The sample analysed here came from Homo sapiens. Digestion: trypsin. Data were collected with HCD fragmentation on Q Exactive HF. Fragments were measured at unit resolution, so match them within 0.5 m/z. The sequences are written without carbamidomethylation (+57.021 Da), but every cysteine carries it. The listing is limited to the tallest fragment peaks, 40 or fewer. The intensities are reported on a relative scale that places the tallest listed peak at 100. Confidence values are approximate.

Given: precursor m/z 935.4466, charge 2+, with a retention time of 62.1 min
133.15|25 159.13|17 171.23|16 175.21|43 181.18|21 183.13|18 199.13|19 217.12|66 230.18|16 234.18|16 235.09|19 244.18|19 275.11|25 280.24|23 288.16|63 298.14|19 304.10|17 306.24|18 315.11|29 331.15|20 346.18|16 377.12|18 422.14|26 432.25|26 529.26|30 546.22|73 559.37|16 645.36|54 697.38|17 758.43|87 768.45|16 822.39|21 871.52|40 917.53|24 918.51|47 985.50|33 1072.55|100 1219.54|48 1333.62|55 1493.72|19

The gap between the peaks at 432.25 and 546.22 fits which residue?
The gap amounts to 113.97; the matching residue is asparagine (N) at residue mass 114.04.

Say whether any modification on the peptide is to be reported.
No modification to report.

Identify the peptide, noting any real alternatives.
1. FSAACNFSNILVNQER (prob. 99%)

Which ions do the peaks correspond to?
y1 (175.21), b2-H2O (217.12), b2 (235.09), b3-H2O (288.16), y2 (304.10), b3 (306.24), b4 (377.12), y3 (432.25), y4-NH3 (529.26), y4 (546.22), y5 (645.36), y6 (758.43), y7 (871.52), y8 (985.50), y9 (1072.55), y10 (1219.54), y11 (1333.62), y12 (1493.72)

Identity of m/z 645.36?
Ion: y5. m/z: 645.36. Corresponds to the last 5 residues (VNQER), charge 1+.